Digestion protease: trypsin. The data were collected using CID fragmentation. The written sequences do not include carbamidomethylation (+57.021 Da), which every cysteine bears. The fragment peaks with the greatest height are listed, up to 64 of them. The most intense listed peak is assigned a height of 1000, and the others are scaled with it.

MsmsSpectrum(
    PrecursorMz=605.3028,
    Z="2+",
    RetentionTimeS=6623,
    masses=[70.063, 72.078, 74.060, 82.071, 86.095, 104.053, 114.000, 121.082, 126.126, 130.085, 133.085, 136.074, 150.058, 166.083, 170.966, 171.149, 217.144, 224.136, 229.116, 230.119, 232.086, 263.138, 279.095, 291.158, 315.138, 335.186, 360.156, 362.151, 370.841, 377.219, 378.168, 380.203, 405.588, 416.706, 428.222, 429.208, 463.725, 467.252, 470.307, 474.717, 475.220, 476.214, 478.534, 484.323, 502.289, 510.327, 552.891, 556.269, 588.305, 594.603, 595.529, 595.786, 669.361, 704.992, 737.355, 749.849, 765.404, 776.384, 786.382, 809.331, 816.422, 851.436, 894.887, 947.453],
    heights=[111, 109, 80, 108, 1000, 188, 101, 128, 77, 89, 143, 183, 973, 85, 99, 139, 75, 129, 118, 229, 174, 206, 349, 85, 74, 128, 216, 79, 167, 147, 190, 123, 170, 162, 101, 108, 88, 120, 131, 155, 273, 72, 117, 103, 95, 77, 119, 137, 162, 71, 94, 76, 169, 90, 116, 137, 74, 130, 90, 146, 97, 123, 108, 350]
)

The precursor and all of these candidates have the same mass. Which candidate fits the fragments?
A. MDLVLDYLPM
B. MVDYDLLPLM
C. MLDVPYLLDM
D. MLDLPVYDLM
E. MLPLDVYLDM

The answer is D.

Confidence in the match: firm
Annotation:
mz,ion
86.095,immonium L/I
150.058,y1
947.453,b8
475.220,internal PVYD
360.156,b3
263.138,y2
378.168,y3
104.053,immonium M
136.074,immonium Y
669.361,b6
588.305,internal PVYDL
737.355,y6
70.063,immonium P
72.078,immonium V